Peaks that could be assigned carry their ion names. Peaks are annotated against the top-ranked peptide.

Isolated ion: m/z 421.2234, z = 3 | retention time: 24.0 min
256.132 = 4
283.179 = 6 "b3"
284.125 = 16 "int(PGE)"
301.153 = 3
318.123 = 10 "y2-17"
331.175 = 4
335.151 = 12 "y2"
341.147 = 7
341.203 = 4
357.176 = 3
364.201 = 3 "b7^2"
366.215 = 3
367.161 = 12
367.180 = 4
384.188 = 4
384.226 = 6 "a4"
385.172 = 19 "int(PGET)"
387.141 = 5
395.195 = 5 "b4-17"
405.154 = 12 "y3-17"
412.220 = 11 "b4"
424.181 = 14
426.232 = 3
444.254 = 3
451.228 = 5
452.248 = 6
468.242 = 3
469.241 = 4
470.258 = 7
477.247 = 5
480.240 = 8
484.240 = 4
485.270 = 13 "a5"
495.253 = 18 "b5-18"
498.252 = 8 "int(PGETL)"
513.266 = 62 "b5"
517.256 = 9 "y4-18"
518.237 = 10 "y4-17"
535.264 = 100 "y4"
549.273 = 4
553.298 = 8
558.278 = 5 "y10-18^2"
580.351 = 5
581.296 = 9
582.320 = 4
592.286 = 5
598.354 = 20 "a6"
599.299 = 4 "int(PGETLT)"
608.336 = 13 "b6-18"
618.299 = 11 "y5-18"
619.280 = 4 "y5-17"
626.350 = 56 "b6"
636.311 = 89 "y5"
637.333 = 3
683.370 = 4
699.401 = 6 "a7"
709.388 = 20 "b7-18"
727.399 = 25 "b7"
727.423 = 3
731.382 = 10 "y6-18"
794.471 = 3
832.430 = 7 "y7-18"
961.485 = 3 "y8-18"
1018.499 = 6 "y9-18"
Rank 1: KPGETLTLSC[+57.0215]R (99%)
PTMs: carbamidomethylation on C10 | Precursor error: -1.0 ppm | Bond coverage: 6 of 10 | Stretches of unproven order: K1-G3, L8-S9, C10-R11

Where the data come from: Sample conditions: extract: PBS wash with protease inhibitors. The peptides result from digestion with trypsin. Measured on timsTOF Pro.